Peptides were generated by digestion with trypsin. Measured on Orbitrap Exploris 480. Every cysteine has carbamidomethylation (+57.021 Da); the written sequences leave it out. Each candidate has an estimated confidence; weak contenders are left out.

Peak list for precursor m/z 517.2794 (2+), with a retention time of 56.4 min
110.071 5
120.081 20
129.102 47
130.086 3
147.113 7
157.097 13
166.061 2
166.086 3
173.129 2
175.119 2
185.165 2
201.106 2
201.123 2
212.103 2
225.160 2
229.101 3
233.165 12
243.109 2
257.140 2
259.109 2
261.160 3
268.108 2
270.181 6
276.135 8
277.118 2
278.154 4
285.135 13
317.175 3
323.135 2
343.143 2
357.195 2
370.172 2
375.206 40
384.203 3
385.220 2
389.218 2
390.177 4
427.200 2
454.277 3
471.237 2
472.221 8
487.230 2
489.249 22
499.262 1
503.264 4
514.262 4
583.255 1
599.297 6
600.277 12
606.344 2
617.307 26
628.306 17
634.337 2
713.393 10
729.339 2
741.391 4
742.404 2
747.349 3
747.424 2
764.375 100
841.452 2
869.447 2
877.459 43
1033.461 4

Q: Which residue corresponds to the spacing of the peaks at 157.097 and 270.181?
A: The separation is 113.084, consistent with leucine or isoleucine (L/I) at residue mass 113.084.

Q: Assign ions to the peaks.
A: 147.113 y1 +K, 278.154 y2 +M, 375.206 y3 +P, 489.249 y4 +N, 617.307 y5 +Q, 764.375 y6 +F, 877.459 y7 +I, 157.097 b2 +GV, 270.181 b3 +I, 130.086 y1-NH3, 357.195 y3-H2O, 471.237 y4-H2O, 472.221 y4-NH3, 600.277 y5-NH3, 747.349 y6-NH3, 129.102 a2, 201.106 int(PM-CO), 212.103 int(NP), 229.101 int(PM), 233.165 int(IF-CO), 243.109 int(QN), 261.160 int(IF), 276.135 int(FQ), 343.143 int(NPM), 389.218 int(IFQ), 390.177 int(FQN), 487.230 int(FQNP), 503.264 int(IFQN), 120.081 immonium F

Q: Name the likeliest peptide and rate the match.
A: GVIFQNPMK (0.99)